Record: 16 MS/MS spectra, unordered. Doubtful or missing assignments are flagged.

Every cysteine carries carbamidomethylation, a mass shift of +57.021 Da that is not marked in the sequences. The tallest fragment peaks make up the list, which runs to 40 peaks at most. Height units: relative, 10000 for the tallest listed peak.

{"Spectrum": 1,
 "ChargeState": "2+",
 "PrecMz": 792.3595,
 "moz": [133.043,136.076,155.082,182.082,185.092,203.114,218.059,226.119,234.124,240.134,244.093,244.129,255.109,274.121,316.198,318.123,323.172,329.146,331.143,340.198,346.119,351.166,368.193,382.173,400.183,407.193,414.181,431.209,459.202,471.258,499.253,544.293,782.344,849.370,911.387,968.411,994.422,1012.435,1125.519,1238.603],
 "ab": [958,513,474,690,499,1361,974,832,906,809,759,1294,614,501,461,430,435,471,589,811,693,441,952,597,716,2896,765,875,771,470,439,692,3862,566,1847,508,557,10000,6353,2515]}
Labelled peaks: 133.043 imm. C(cam), 136.076 imm. Y, 182.082 y1+, 218.059 internal GC, 244.093 internal GEG, 274.121 internal CL, 318.123 a4+, 331.143 internal GCL, 346.119 b4+, 431.209 a5+, 459.202 b5+, 782.344 y8+, 911.387 y9+, 994.422 y10-H2O+, 1012.435 y10+, 1125.519 y11+, 1238.603 y12+
Possible peptides: {"GAGCLITEGSRGEGGY": 0.90}
Modified residues: only the fixed ones
Mass error: -0.1 ppm
Protein's organism: Caenorhabditis elegans

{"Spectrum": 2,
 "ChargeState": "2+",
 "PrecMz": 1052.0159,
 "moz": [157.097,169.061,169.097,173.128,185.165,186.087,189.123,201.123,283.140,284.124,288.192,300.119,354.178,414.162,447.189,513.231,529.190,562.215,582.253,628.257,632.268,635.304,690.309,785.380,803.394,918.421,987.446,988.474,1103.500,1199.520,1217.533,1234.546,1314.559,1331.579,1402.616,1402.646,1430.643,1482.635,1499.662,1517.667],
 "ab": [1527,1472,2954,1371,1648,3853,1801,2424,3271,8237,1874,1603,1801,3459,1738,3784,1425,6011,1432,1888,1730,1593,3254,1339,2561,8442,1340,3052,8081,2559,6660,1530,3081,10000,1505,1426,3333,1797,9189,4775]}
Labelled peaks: 169.061 b2-NH3+, 186.087 b2+, 189.123 y2+, 283.140 b3+, 284.124 internal PAD, 288.192 y3+, 300.119 internal DPS, 354.178 b4+, 414.162 internal PSDN, 447.189 internal PADY, 513.231 internal PSDNV, 562.215 internal PADYD, 632.268 b6+, 690.309 internal PADYDK, 988.474 b9+, 1103.500 b10+, 1402.616 b13+
Possible peptides: {"ANPADYDKIDPSDNVSIVGL": 0.90}
Modified residues: none
Mass error: +0.2 ppm
Protein's organism: Caenorhabditis elegans

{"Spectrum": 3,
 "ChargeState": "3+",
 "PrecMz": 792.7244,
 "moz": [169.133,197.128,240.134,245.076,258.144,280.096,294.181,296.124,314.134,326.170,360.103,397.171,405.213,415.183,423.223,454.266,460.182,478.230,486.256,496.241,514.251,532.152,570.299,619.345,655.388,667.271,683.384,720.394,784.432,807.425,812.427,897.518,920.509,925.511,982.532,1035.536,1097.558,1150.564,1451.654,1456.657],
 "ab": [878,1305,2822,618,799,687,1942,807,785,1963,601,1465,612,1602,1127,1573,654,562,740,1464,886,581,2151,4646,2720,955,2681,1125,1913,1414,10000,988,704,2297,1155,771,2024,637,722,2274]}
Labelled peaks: 169.133 internal PV-CO, 197.128 internal PV, 240.134 internal EK-H2O, 245.076 internal DE, 258.144 internal EK, 294.181 y2+, 326.170 internal PVE, 360.103 internal DED, 405.213 y3-H2O+, 415.183 internal EIGD, 423.223 y3+, 454.266 internal PVEK, 570.299 b5+, 619.345 y5+, 655.388 a6+, 683.384 b6+, 720.394 y6+, 784.432 a7+, 807.425 y7+, 812.427 b7+, 897.518 a8+, 920.509 y8+, 925.511 b8+, 982.532 b9+, 1035.536 y9+, 1097.558 b10+, 1150.564 y10+, 1451.654 y13+, 1456.657 b13+
Possible peptides: {"LRENGIEIGDEDDLSTPVEKF": 0.99}
Modified residues: none
Mass error: +0.9 ppm
Protein's organism: Caenorhabditis elegans

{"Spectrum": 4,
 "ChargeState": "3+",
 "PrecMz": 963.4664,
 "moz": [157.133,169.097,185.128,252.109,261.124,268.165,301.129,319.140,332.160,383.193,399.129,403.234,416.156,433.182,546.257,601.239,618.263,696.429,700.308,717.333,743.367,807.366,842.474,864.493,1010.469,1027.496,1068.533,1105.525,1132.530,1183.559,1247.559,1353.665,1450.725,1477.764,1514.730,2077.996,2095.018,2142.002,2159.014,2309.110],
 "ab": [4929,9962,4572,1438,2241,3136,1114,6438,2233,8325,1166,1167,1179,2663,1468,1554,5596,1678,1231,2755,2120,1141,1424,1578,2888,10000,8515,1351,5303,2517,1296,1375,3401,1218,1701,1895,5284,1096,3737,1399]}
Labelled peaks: 157.133 a2+, 185.128 b2+, 268.165 internal PAV, 301.129 y2-H2O+, 319.140 y2+, 332.160 internal YPA, 383.193 internal PAVD, 416.156 y3-NH3+, 433.182 y3+, 601.239 y5-NH3+, 618.263 y5+, 700.308 y6-NH3+, 717.333 y6+, 1010.469 y9-NH3+, 1027.496 y9+, 2095.018 y19-CH4SO+, 2142.002 y19-NH3+, 2159.014 y19+, 2309.110 y21-CH4SO+
Possible peptides: {"AIYPAVDPLDSTSRIM[Oxidation]DPNVVGQNHY": 0.90}
Modified residues: oxidation on M16
Mass error: -1.3 ppm
Protein's organism: Caenorhabditis elegans

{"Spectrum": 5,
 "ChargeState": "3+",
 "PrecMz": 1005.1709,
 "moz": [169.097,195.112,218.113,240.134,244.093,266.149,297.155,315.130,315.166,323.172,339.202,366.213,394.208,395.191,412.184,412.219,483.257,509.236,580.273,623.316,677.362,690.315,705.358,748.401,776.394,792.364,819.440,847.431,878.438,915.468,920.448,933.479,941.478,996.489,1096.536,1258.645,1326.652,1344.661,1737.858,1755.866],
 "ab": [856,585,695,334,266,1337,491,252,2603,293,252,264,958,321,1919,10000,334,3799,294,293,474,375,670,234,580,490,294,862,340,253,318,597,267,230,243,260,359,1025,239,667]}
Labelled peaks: 169.097 internal AP, 195.112 internal PP, 218.113 y2+, 240.134 internal APA, 244.093 internal QD, 266.149 internal APP, 297.155 y3-H2O+, 315.130 internal AQD, 315.166 y3+, 339.202 internal PVAA, 394.208 b7-H2O++, 395.191 y4-NH3+, 412.184 internal PAQD, 412.219 y4+, 483.257 y5+, 509.236 internal PAQDP, 580.273 internal PAQDPA, 847.431 y9-H2O+, 878.438 b18++, 915.468 b9-H2O+, 933.479 b9+, 1258.645 y13+, 1326.652 b13-H2O+, 1344.661 b13+, 1737.858 b18-H2O+, 1755.866 b18+
Possible peptides: {"EFKKGQSGAPAQDPAATAPPAQDPVAAPPAQ": 0.60}

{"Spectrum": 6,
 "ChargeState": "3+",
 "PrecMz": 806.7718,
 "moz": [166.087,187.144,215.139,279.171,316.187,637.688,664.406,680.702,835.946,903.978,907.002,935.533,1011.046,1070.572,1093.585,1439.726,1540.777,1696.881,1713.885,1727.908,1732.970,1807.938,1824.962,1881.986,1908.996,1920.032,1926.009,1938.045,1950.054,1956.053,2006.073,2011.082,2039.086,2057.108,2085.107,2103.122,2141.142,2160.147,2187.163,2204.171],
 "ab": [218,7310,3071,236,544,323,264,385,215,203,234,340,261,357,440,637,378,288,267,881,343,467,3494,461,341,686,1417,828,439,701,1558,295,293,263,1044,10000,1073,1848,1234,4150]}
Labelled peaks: 166.087 y1+, 187.144 a2+, 215.139 b2+, 279.171 y2+, 316.187 b3+, 664.406 y6+, 935.533 y8+, 1070.572 b20++, 1093.585 y20-H2O++, 1732.970 y15+, 2006.073 y18+, 2085.107 y19-H2O+, 2103.122 y19+, 2187.163 y20-NH3+, 2204.171 y20+
Possible peptides: {"TITPGSEQVRATIERDGLSKIF": 0.90}
Modified residues: none
Mass error: +0.9 ppm
Protein's organism: Caenorhabditis elegans

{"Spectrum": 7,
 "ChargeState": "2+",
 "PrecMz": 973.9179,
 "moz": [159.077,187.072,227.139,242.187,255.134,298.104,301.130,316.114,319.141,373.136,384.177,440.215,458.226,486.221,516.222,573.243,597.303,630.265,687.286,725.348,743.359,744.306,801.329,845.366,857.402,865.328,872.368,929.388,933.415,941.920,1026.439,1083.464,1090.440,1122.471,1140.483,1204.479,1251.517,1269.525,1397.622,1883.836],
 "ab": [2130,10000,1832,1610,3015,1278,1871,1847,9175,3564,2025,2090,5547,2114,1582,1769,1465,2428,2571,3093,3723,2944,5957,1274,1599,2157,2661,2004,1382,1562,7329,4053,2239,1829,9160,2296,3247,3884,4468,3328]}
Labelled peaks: 159.077 a2+, 187.072 b2+, 298.104 b3-H2O+, 301.130 y2-H2O+, 316.114 b3+, 319.141 y2+, 373.136 b4+, 458.226 a5+, 486.221 b5+, 516.222 y5-CH4SO+, 573.243 y6-CH4SO+, 630.265 y7-CH4SO+, 687.286 y8-CH4SO+, 725.348 b7-H2O+, 743.359 b7+, 744.306 y9-CH4SO+, 801.329 y10-CH4SO+, 857.402 b9+, 865.328 y10+, 872.368 y20-NH3++, 929.388 y12-CH4SO+, 941.920 precursor-CH4SO++, 1026.439 y13-CH4SO+, 1083.464 y14-CH4SO+, 1090.440 y13+, 1140.483 y15-CH4SO+, 1204.479 y15+, 1269.525 y16-CH4SO+, 1397.622 y17-CH4SO+
Possible peptides: {"GEEGLKEGGPGAGGGGGGGM[Oxidation]HY": 0.90}
Modified residues: oxidation on M20
Mass error: -0.6 ppm
Protein's organism: Caenorhabditis elegans

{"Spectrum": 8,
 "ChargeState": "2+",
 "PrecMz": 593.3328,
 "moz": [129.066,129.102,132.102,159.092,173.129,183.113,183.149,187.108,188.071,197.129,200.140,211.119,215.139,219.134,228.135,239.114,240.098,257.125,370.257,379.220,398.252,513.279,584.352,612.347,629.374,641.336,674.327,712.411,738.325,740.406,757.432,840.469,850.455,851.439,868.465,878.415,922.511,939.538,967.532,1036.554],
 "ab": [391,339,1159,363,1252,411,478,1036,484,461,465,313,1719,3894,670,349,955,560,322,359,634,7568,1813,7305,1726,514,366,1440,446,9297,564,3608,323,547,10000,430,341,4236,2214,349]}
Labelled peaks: 132.102 y1+, 187.108 internal VS, 200.140 internal VQ-CO, 211.119 b2-NH3+, 219.134 y2+, 228.135 internal VQ, 257.125 internal QQ, 370.257 a4+, 398.252 b4+, 513.279 b5+, 584.352 a6+, 612.347 b6+, 712.411 a7+, 740.406 b7+, 840.469 a8+, 850.455 b8-H2O+, 851.439 b8-NH3+, 868.465 b8+, 939.538 a9+, 967.532 b9+, 1036.554 b10-H2O+
Possible peptides: {"ARGIDVQQVSL": 0.99}
Modified residues: none
Mass error: -0.2 ppm
Protein's organism: Caenorhabditis elegans

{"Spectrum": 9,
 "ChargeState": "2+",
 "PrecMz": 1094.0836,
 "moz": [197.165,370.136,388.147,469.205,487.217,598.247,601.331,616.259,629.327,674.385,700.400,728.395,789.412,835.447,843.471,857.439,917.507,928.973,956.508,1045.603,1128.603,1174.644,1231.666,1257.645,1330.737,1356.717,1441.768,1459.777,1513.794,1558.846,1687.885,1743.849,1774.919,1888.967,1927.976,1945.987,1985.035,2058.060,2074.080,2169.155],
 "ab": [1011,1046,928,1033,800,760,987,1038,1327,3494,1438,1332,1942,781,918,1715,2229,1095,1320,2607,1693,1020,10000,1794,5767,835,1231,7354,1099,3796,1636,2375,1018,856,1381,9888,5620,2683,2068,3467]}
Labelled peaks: 601.331 a7+, 629.327 b7+, 674.385 y6+, 700.400 a8+, 728.395 b8+, 789.412 y7+, 835.447 b16++, 857.439 b9+, 917.507 y8+, 956.508 b10+, 1045.603 y9+, 1174.644 y10+, 1231.666 y11+, 1330.737 y12+, 1441.768 y13-H2O+, 1459.777 y13+, 1513.794 b15+, 1558.846 y14+, 1687.885 y15+, 1774.919 y16+, 1888.967 y18+, 1927.976 y19-H2O+, 1945.987 y19+, 1985.035 b19+
Possible peptides: {"KIGGGSEVEVGEKKDRVTDAL": 0.99}
Modified residues: none
Mass error: -0.7 ppm

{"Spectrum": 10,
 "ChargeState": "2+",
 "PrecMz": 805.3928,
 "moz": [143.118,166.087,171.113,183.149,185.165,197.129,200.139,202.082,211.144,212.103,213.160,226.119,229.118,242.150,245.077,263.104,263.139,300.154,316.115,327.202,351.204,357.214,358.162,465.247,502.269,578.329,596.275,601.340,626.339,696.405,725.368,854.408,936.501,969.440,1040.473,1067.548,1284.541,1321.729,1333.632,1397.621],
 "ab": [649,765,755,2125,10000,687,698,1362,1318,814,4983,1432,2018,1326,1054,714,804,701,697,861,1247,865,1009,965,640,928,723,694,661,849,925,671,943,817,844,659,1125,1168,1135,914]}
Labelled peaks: 166.087 y1+, 185.165 a2+, 213.160 b2+, 229.118 internal LD, 245.077 internal DE, 316.115 internal DEA, 351.204 y3+, 358.162 internal LDE, 465.247 y4+, 578.329 y5+, 725.368 y6+, 854.408 y7+, 969.440 y8+, 1040.473 y9+, 1284.541 y11+, 1333.632 y12-CH4SO+, 1397.621 y12+
Possible peptides: {"LVLDEADEM[Oxidation]LNKGF": 0.99}
Modified residues: oxidation on M9
Mass error: +0.3 ppm

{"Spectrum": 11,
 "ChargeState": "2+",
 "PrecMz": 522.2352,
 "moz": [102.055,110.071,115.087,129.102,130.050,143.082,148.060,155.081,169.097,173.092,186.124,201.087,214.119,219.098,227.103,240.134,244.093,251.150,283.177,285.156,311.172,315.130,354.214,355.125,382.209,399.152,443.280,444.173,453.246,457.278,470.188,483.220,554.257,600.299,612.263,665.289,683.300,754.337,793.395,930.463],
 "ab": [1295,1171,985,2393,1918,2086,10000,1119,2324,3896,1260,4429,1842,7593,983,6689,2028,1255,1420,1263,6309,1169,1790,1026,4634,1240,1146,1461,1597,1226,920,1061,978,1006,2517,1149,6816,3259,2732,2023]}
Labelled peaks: 102.055 imm. E, 115.087 internal AA-CO, 130.050 y1-H2O+, 143.082 internal AA, 148.060 y1+, 169.097 internal AP, 173.092 a2+, 201.087 b2+, 214.119 internal AAA, 219.098 y2+, 240.134 internal APA, 244.093 internal DGA, 285.156 internal AAAA, 311.172 internal APAA, 355.125 b4-H2O+, 382.209 internal PAAAA, 444.173 b5+, 453.246 internal PAAAAA, 600.299 y7+, 612.263 b7+, 665.289 b8-H2O+, 683.300 b8+, 754.337 b9+
Possible peptides: {"AEDGAPAAAAAE": 0.99}
Modified residues: none
Mass error: -0.8 ppm
Protein's organism: Caenorhabditis elegans

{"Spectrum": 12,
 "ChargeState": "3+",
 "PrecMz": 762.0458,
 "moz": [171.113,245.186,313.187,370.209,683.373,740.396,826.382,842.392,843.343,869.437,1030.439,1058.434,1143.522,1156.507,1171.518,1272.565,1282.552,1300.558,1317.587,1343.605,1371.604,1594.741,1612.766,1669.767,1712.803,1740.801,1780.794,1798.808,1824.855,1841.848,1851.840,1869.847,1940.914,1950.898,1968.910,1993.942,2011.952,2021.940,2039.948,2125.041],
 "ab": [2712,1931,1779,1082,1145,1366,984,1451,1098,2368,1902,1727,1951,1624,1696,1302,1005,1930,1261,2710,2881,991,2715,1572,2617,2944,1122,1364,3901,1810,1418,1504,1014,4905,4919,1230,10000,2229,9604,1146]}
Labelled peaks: 171.113 b2+, 245.186 y2+, 313.187 internal PSK, 370.209 internal GPSK, 740.396 b8+, 869.437 b9+, 1612.766 b15+, 1824.855 b17+, 1940.914 a19+, 1950.898 b19-H2O+, 1968.910 b19+, 2011.952 a20+, 2021.940 b20-H2O+, 2039.948 b20+
Possible peptides: {"AVEGPSKAEIGCQERPDGSAIL": 0.90}
Modified residues: only the fixed ones
Mass error: -0.4 ppm
Protein's organism: Caenorhabditis elegans

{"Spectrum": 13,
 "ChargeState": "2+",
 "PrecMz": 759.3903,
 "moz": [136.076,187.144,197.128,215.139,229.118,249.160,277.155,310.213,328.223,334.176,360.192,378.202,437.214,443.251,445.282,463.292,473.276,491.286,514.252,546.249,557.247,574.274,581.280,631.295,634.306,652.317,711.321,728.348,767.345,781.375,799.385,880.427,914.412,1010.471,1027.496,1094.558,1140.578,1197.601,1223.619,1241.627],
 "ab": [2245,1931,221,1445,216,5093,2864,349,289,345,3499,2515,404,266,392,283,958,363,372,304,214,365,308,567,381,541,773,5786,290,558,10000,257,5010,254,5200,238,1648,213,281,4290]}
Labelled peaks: 136.076 imm. Y, 187.144 internal IT-CO, 197.128 internal IT-H2O, 215.139 internal IT, 229.118 internal ID, 249.160 a2+, 277.155 b2+, 310.213 internal ITI-H2O, 328.223 internal ITI, 360.192 b3-H2O+, 378.202 b3+, 437.214 y3+, 443.251 internal TIID, 463.292 a4+, 473.276 b4-H2O+, 491.286 b4+, 514.252 y9++, 557.247 y4-NH3+, 574.274 y4+, 631.295 y5+, 711.321 y6-NH3+, 728.348 y6+, 781.375 y7-H2O+, 799.385 y7+, 914.412 y8+, 1010.471 y9-NH3+, 1027.496 y9+, 1140.578 y10+, 1223.619 y11-H2O+, 1241.627 y11+
Possible peptides: {"YITIIDAPGHRDF": 0.99}
Modified residues: none
Mass error: -0.9 ppm
Protein's organism: Caenorhabditis elegans

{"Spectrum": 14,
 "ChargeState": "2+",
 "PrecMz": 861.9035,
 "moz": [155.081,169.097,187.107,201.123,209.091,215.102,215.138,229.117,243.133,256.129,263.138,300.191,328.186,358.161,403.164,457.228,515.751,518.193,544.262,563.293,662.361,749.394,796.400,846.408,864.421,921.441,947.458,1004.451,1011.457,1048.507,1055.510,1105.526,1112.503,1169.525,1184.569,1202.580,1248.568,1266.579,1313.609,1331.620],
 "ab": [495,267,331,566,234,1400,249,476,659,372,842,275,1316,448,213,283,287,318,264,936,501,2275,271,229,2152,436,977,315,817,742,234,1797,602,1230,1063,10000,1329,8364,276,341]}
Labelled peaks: 155.081 internal PG, 187.107 a2+, 201.123 internal DL-CO, 215.102 b2+, 215.138 internal LE-CO, 229.117 internal DL, 243.133 internal LE, 256.129 internal PGT, 263.138 y2+, 300.191 a3+, 328.186 b3+, 358.161 internal DLE, 403.164 internal PGTM[Oxidation], 457.228 b4+, 518.193 internal PGTM[Oxidation]D, 563.293 y5+, 662.361 y6+, 749.394 y7+, 846.408 y8-H2O+, 864.421 y8+, 947.458 y9-CH4SO+, 1011.457 y9+, 1048.507 y10-CH4SO+, 1105.526 y11-CH4SO+, 1112.503 y10+, 1169.525 y11+, 1202.580 y12-CH4SO+, 1248.568 y12-H2O+, 1266.579 y12+, 1331.620 y13-CH4SO+
Possible peptides: {"VDLEPGTM[Oxidation]DSVRSGPF": 0.99}
Modified residues: oxidation on M8
Mass error: -0.4 ppm

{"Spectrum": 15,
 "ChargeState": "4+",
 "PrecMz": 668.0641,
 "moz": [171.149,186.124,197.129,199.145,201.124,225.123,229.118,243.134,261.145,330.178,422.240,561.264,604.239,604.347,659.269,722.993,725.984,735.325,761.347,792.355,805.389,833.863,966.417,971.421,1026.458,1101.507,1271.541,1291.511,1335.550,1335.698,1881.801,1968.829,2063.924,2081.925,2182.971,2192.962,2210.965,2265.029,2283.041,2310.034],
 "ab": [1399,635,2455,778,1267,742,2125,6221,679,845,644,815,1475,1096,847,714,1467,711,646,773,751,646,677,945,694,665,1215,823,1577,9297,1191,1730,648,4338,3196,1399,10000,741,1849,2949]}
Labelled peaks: 171.149 internal VV-CO, 186.124 internal GK, 199.145 internal VV, 201.124 internal EV-CO, 229.118 internal EV, 243.134 y2-H2O+, 261.145 y2+, 330.178 b4+, 561.264 b7+, 735.325 b9+, 966.417 b12+, 2063.924 b26-H2O+, 2081.925 b26+, 2182.971 a27+, 2192.962 b27-H2O+, 2210.965 b27+, 2310.034 b28+
Possible peptides: {"GGKSSGSSSSGSGSGSGKRGGGGSGNEVVEL": 0.90}
Modified residues: none
Mass error: -0.4 ppm
Protein's organism: Caenorhabditis elegans

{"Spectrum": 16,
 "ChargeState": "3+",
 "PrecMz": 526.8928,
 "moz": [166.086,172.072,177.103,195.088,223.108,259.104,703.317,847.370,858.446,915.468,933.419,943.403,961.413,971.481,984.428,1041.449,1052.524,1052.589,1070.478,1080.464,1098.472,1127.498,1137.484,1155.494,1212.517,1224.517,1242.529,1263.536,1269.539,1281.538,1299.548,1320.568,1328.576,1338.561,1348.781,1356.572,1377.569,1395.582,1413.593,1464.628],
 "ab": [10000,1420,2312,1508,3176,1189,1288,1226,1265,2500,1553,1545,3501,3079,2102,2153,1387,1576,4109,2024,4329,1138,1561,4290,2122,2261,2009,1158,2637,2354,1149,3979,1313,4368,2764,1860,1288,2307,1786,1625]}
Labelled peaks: 166.086 y1+, 172.072 b3+, 195.088 internal HG, 223.108 y2+, 259.104 b4+, 933.419 a13+, 943.403 b13-H2O+, 961.413 b13+, 1070.478 a14+, 1080.464 b14-H2O+, 1098.472 b14+, 1127.498 a15+, 1137.484 b15-H2O+, 1155.494 b15+, 1212.517 b16+, 1269.539 b17+, 1320.568 y16+, 1328.576 a18+, 1338.561 b18-H2O+, 1356.572 b18+, 1395.582 b19-H2O+, 1413.593 b19+, 1464.628 y18+
Possible peptides: {"GGGSGSRGGSGGSHGGGSGF": 0.90}
Modified residues: none
Mass error: -0.1 ppm
Protein's organism: Homo sapiens

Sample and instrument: The sample under study is from Caenorhabditis elegans. Digestion enzyme: chymotrypsin.